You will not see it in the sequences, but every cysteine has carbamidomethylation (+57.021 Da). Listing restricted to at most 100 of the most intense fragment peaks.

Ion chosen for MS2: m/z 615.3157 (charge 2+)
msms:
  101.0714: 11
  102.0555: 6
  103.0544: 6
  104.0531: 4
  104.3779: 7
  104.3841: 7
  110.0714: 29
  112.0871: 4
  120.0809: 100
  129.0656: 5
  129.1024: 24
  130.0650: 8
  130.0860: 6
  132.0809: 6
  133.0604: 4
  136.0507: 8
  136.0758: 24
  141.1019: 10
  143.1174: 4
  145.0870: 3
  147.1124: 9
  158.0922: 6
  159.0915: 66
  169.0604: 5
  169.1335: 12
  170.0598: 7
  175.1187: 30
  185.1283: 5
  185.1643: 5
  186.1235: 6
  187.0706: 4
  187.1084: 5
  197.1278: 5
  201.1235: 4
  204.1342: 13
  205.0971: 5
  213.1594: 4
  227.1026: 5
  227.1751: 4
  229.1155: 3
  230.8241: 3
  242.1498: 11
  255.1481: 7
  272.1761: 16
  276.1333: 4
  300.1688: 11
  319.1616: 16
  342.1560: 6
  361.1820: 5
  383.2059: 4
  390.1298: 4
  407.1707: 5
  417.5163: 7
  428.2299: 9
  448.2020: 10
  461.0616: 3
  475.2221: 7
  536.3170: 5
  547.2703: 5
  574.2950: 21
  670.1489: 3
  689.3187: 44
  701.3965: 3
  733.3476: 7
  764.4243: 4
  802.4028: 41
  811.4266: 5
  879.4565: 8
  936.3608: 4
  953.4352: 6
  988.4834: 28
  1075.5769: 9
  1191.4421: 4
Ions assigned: 175.12: y1 +R, 361.18: y3 +GE, 475.22: y4 +N, 574.30: y5 +V, 689.32: y6 +D, 802.40: y7 +L, 988.48: y8 +W, 129.07: b2 +GA, 242.15: b3 +I, 428.23: b4 +W, 158.09: y1-NH3, 101.07: a2, 102.06: Imm-E, 112.09: Imm-R-NH3, 159.09: Imm-W
Proposed peptide: GAIWLDVNGER
How sure: 99%
Mods: none | Elemental formula: C54H84N16O17 | Calculated monoisotopic mass: 1228.6200 Da | Precursor error: -2.6 ppm | Share of listed intensity explained: 36% | Bonds covered: 8 of 10 | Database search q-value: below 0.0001 | Neutral mass: 1228.617 Da | Stretches of unproven order: G1-A2, G9-E10

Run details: Origin (species): Bordetella bronchiseptica. Sample details: material: cells; medium: Stainer-Scholte medium. The digest was prepared with trypsin. Acquisition instrument: Q Exactive.